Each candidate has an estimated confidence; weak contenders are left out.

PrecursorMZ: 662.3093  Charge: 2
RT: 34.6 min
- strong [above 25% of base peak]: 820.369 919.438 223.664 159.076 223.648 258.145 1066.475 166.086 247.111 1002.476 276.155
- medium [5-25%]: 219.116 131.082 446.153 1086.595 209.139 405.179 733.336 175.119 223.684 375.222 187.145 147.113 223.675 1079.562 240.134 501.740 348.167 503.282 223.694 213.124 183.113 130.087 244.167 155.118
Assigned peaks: y1-NH3 (130.087), a2 (131.082), y1 (147.113), b2 (159.076), internal VM[Oxidation]-CO (219.116), b3-H2O (240.134), internal VM[Oxidation] (247.111), b3 (258.145), y2 (276.155), y3 (375.222), b4 (405.179), internal SDDQ (446.153), y4 (503.282), y6 (733.336), y7 (820.369), y8 (919.438), y9-CH4SO (1002.476), y9 (1066.475)
Best hit: SAVM[Oxidation]VSDDQVEK [0.99]
Theoretical neutral mass: 1322.6024 Da
Mass error: +1.2 ppm
Bonds covered: 9 of 11
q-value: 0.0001
Protein: 50S ribosomal protein L31 (KK1_026838, A0A151S920)
Organism: Cajanus cajan
Neutral mass: 1322.604 Da
Order taken from the database: S1-A2

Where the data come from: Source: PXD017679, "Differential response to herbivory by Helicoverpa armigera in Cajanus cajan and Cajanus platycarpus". The sample was obtained from Cajanus cajan. The sample: material: leaf. Enzyme: trypsin. MS instrument: Q Exactive HF.